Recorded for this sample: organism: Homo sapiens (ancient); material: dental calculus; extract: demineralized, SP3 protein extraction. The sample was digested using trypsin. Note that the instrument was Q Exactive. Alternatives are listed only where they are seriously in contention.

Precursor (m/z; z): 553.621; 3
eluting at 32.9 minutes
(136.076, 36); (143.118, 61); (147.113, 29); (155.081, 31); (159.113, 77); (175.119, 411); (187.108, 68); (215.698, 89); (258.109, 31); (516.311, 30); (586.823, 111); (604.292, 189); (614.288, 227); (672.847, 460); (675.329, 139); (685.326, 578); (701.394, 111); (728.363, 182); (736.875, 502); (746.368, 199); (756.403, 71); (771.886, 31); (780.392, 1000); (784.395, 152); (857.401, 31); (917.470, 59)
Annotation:
ion	m/z
y1 +R	175.119
y4 +ELV	516.311
y6 +GQ	701.394
y8 +SE	917.470
y10 2+ +RV	586.823
y12 2+ +GD	672.847
y13 2+ +Q	736.875
y14 2+ +S	780.392
b2 +VS	187.108
y13-NH3 2+	728.363
y14-NH3 2+	771.886
a2	159.113
int. QE	258.109
Call: VSQGDRVSEGQELVR, 0.99
PTMs: none
Matched intensity: 63%
Measured neutral mass: 1657.841 Da